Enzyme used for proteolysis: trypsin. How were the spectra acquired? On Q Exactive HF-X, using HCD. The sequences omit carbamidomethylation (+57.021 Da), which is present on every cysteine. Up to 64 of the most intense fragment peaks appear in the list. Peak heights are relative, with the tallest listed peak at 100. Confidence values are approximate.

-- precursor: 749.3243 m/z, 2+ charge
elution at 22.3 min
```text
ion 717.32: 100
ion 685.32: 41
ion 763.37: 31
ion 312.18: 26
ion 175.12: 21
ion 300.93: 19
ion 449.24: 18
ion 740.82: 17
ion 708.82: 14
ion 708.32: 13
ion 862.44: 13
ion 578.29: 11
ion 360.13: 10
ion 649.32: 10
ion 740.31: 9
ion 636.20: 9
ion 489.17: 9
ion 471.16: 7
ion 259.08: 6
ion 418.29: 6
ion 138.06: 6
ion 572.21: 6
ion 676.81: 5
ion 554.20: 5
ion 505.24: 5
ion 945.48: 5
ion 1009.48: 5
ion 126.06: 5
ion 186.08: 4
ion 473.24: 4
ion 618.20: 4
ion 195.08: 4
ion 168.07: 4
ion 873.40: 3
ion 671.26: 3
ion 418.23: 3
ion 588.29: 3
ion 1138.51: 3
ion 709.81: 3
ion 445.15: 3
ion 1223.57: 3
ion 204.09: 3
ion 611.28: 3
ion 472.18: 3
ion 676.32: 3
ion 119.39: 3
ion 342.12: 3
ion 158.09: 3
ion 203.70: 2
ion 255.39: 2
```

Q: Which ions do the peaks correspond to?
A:
y1-17	158.09
y1	175.12
b2-64	195.08
b2	259.08
y2	312.18
b3-18	342.12
b3	360.13
y3	449.24
b4-18	471.16
y8-64^2	473.24
b4	489.17
y8^2	505.24
b5-64	572.21
y4	578.29
y10-18^2	611.28
b5-18	618.20
b5	636.20
y5	649.32
p-64^2	717.32
p-18^2	740.31
y6	763.37
y7	862.44
y8-64	945.48
y8	1009.48
y9	1138.51

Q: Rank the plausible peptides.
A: {"[Gln->pyro-Glu]-QM[Oxidation]TEM[Oxidation]VNAEHHR": "99%"}

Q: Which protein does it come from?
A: DAK2 domain-containing protein (RAK27_17205, A0AAW9K3M9, Carnobacterium maltaromaticum), residues 219 to 230.

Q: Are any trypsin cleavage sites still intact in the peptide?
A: There are none.

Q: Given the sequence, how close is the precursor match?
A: The theoretical value, m/z 749.3141, yields a relative error of +13.6 ppm.